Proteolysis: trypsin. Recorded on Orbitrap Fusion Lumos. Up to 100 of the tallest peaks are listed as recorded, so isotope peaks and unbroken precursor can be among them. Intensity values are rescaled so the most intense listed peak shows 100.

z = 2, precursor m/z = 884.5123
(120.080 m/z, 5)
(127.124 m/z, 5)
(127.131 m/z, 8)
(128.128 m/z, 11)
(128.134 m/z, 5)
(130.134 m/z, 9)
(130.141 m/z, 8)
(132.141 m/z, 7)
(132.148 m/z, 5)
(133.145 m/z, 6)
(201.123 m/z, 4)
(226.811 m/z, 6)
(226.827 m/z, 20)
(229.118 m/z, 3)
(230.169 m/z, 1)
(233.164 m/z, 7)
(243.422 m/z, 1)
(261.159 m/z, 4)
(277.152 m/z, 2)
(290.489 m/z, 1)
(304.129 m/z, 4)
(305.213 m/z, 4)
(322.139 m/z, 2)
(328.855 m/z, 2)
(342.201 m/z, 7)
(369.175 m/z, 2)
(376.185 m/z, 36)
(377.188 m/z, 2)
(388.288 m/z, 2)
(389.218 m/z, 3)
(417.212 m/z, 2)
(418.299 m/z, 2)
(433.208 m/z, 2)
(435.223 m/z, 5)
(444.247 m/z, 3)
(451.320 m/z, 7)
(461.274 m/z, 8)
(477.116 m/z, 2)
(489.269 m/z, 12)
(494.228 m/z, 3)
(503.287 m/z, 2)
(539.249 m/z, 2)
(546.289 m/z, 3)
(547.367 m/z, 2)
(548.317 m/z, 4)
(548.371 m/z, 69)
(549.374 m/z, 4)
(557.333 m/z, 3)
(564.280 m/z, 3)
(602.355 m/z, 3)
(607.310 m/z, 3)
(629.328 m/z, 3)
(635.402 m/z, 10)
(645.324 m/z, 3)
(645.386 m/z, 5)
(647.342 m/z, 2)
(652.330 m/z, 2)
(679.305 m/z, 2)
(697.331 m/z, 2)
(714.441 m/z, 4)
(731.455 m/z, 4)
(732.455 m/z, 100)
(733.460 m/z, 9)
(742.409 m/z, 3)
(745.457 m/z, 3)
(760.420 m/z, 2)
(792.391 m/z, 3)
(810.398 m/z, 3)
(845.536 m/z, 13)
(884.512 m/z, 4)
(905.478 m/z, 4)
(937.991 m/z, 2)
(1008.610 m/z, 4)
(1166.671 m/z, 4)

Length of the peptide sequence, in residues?
It has 13 residues.

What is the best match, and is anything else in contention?
FLDILGTYIPSPK[TMTpro], probability 99%

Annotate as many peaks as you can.
Imm-F at 120.080, reporter at 127.124, reporter at 127.131, reporter at 128.128, reporter at 128.134, reporter at 130.134, reporter at 130.141, reporter at 132.141, reporter at 132.148, reporter at 133.145, internal LD-CO at 201.123, internal LD at 229.118, a(2) at 233.164, b(2) at 261.159, internal YI at 277.152, internal GTY-H2O at 304.129, tag ion at 305.213, internal GTY at 322.139, internal LDI at 342.201, b(3) at 376.185, b(3) 13C at 377.188, internal LGTY at 435.223, y(1) at 451.320, a(4) at 461.274, b(4) at 489.269, y(2) at 548.371, y(2) 13C at 549.374, b(5) at 602.355, y(3) at 635.402, y(4)-H2O at 714.441, y(4) at 732.455, y(4) 13C at 733.460, b(7)-H2O at 742.409, b(7) at 760.420, y(5) at 845.536, precursor^2+ at 884.512, b(8)-H2O at 905.478, y(6) at 1008.610, y(8) at 1166.671

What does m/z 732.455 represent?
The peak at m/z 732.455 is the ion y(4), which here means the last 4 residues (PSPK), charge 1+.

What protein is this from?
Small ribosomal subunit protein bS16 (rpsP, P62227), residues 33 to 45.